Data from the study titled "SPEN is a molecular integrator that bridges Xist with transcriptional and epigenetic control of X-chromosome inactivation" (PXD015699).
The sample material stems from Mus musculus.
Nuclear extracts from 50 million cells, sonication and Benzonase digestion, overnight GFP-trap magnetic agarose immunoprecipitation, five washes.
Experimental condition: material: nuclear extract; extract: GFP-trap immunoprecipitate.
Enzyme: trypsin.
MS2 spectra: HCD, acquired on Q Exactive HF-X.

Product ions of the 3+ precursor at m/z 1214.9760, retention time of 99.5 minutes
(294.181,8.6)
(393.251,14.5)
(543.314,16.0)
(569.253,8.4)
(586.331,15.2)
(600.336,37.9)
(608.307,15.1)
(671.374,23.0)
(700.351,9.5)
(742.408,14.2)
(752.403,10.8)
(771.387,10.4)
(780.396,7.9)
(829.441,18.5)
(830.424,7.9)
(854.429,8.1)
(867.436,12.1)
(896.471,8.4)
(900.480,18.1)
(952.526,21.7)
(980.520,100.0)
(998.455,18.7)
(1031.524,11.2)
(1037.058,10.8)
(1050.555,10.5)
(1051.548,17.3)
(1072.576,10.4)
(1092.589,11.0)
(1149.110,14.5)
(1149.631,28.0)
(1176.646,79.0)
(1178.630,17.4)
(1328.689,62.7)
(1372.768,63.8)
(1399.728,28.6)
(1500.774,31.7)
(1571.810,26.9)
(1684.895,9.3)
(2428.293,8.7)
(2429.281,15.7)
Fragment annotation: no ion series assigned
Match: no peptide assigned
Observed mass: 3641.906 Da